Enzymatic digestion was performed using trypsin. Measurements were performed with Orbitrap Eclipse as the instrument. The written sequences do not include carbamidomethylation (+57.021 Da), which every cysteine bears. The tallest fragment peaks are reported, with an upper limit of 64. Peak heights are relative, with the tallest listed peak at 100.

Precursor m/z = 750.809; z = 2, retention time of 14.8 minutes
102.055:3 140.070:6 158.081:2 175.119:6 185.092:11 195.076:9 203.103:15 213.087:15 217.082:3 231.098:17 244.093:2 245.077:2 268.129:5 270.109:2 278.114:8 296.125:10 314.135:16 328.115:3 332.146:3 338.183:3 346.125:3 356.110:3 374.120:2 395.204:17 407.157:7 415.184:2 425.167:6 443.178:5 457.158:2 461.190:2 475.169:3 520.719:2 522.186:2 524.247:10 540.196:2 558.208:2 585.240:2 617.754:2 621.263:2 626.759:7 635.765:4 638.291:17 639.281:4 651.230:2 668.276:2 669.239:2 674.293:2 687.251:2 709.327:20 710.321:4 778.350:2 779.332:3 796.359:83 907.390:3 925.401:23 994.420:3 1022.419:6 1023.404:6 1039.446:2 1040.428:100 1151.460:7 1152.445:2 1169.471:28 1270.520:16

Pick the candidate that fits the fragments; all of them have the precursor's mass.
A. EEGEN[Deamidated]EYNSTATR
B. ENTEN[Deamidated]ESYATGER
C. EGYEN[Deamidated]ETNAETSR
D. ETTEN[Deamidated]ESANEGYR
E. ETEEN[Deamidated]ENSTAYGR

D, ETTEN[Deamidated]ESANEGYR.

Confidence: 0.99
Marked peaks: y_9 (1040.428); y_7 (796.359); y_10 (1169.471); y_8 (925.401); y_6 (709.327); y_5 (638.291); y_3 (395.204); b_2 (231.098); y_11 (1270.520); b_3-H2O (314.135); b_2-H2O (213.087); a_2 (203.103); y_4 (524.247); y_10-H2O (1151.460); y_11-H2O^2 (626.759); y_9-H2O (1022.419); y_9-NH3 (1023.404); y_1 (175.119); b_4-H2O (443.178); y_11^2 (635.765); a_1 (102.055); y_8-H2O (907.390); y_7-NH3 (779.332); y_2 (338.183); TEN[Deamidated]E internal (475.169); EN[Deamidated]E-H2O internal (356.110); TEN[Deamidated]-H2O internal (328.115); b_3 (332.146); TEN[Deamidated] internal (346.125); ES internal (217.082); y_10^2 (585.240); b_5-H2O (558.208); y_7-H2O (778.350); b_6-H2O (687.251); EN[Deamidated] internal (245.077); b_4 (461.190); EN[Deamidated]E internal (374.120); NE internal (244.093); y_10-NH3 (1152.445); y_9^2 (520.719); y_5-NH3 (621.263)